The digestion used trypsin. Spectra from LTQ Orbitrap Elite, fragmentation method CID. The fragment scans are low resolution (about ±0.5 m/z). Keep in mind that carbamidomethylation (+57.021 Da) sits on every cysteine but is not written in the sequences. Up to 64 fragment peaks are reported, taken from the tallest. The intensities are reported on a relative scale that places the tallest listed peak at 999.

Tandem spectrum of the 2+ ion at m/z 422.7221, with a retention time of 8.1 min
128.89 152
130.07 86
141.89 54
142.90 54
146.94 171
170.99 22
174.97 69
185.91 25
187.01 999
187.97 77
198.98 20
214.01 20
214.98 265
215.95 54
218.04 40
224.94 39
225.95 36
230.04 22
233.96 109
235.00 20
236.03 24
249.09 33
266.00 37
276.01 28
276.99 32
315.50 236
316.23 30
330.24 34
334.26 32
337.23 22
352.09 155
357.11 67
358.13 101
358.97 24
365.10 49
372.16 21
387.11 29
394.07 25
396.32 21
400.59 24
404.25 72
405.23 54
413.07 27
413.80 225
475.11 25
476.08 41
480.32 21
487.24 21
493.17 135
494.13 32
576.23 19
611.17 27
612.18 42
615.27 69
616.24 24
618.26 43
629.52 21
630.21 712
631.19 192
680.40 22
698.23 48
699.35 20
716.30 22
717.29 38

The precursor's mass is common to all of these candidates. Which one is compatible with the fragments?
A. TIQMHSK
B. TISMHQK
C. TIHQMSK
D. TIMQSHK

Chosen: C (TIHQMSK). The matched b and y ions number 8 for A, 6 for B, 12 for C and 6 for D.

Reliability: 0.99
Annotated peaks:
146.94,y1
233.96,y2
365.10,y3
493.17,y4
630.21,y5
315.50,y5^2+
214.98,b2
352.09,b3
611.17,b5
698.23,b6
475.11,y4-H2O
476.08,y4-NH3
612.18,y5-H2O
187.01,a2
413.80,parent-H2O^2+
494.13,y4 isotope
631.19,y5 isotope
699.35,b6 isotope